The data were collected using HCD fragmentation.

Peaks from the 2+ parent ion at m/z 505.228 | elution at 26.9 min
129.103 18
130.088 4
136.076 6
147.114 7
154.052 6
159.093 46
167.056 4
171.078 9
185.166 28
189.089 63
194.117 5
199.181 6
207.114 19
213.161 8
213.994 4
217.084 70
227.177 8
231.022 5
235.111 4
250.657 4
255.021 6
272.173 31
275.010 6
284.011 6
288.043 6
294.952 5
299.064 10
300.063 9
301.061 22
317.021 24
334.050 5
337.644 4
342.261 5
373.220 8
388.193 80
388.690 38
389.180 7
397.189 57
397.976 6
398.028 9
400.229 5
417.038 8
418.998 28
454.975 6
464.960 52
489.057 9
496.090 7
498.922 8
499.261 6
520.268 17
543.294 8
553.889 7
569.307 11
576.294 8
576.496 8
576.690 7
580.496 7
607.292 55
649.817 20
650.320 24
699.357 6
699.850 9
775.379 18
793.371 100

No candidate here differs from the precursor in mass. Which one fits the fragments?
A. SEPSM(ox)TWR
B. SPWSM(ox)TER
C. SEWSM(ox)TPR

Option C: SEWSM(ox)TPR.

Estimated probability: 0.95
Explained peaks: y6 (793.37), b2 (217.08), a2 (189.09), y6^2 (397.19), y5 (607.29), Imm-W (159.09), y2 (272.17), y3 (373.22), y5-CH4SO (543.29)